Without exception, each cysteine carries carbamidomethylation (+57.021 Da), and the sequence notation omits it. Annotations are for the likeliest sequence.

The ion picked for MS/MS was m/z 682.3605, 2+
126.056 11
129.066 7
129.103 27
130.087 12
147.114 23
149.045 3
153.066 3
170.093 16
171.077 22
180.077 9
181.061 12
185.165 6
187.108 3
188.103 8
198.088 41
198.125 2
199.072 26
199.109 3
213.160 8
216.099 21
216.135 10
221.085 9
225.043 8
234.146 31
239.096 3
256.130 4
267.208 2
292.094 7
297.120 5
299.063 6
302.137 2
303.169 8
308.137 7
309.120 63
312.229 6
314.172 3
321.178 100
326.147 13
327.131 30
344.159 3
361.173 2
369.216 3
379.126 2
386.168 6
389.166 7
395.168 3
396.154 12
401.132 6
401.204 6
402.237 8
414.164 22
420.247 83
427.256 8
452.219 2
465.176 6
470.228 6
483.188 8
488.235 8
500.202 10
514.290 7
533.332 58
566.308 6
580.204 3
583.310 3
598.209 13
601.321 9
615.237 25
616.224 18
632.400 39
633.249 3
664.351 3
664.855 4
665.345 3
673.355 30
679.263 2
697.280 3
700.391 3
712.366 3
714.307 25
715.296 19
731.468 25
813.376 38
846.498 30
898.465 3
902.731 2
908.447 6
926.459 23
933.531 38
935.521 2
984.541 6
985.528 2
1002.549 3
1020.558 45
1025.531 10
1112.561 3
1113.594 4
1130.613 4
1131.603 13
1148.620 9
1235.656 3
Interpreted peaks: 147.114 y(1), 234.146 y(2), 321.178 y(3), 420.247 y(4), 533.332 y(5), 632.400 y(6), 731.468 y(7), 846.498 y(8), 933.531 y(9), 1020.558 y(10), 1148.620 y(11), 1235.656 y(12), 216.099 b(2), 344.159 b(3), 633.249 b(6), 129.103 y(1)-H2O, 130.087 y(1)-NH3, 216.135 y(2)-H2O, 303.169 y(3)-H2O, 402.237 y(4)-H2O, 1002.549 y(10)-H2O, 1130.613 y(11)-H2O, 1131.603 y(11)-NH3, 198.088 b(2)-H2O, 199.072 b(2)-NH3, 326.147 b(3)-H2O, 327.131 b(3)-NH3, 414.164 b(4)-NH3, 615.237 b(6)-H2O, 616.224 b(6)-NH3, 714.307 b(7)-H2O, 715.296 b(7)-NH3, 813.376 b(8)-H2O, 926.459 b(9)-H2O, 1025.531 b(10)-H2O, 1112.561 b(11)-H2O, 188.103 a(2), 673.355 parent-H2O++, 185.165 internal-VI-CO, 187.108 internal-VS, 213.160 internal-VI, 302.137 internal-SDV, 312.229 internal-VVI, 314.172 internal-DVV, 389.166 internal-SSDV, 401.204 internal-SDVV, 427.256 internal-DVVI
Assignment: QSQSSDVVIVSSK
Conf.: 99%
Next best: -
Modified residues: none; Monoisotopic mass: 1362.6991 Da; Precursor mass error: +5.4 ppm; Explained intensity: 73%; Protein: Protein OS-9 (OS9, Q13438); Organism: Homo sapiens

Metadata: Origin (species): Homo sapiens. Fragmented by HCD.